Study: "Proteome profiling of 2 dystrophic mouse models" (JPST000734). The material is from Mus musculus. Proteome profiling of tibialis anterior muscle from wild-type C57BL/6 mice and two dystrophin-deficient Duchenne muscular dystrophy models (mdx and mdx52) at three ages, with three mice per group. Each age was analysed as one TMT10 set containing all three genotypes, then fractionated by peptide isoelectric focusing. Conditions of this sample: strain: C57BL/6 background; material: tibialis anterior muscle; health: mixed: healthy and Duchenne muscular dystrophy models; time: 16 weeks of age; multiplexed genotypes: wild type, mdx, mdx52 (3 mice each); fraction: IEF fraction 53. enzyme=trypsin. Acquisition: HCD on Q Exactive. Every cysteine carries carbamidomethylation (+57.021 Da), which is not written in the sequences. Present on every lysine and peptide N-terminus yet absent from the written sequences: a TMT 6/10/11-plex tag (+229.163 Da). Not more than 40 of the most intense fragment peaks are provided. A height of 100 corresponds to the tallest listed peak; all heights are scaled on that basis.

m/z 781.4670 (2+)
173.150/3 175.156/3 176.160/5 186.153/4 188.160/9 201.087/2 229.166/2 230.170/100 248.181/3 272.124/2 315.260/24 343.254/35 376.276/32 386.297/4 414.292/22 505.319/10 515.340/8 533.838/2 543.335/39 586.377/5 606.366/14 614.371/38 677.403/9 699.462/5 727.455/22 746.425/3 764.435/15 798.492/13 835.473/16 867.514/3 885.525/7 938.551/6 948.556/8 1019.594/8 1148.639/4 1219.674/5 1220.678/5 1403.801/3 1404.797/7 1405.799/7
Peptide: LAEALASATEK, probability 99%
PTMs: only the fixed ones
Precursor error: +4.2 ppm
Share of listed intensity explained: 91%
Cleavages seen: 10 of 10
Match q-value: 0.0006
Observed mass: 1560.919 Da
Fragment assignments:
201.087,internal-AE
230.170,cleaved tag
272.124,internal-AEA
315.260,a1
343.254,b1
376.276,y1
386.297,a2
414.292,b2
505.319,y2
515.340,a3
543.335,b3
586.377,a4
606.366,y3
614.371,b4
677.403,y4
699.462,a5
727.455,b5
746.425,y5-H2O
764.435,y5
798.492,b6
835.473,y6
867.514,b7-H2O
885.525,b7
938.551,b8-H2O
948.556,y7
1019.594,y8
1148.639,y9
1219.674,y10
1220.678,y10 isotope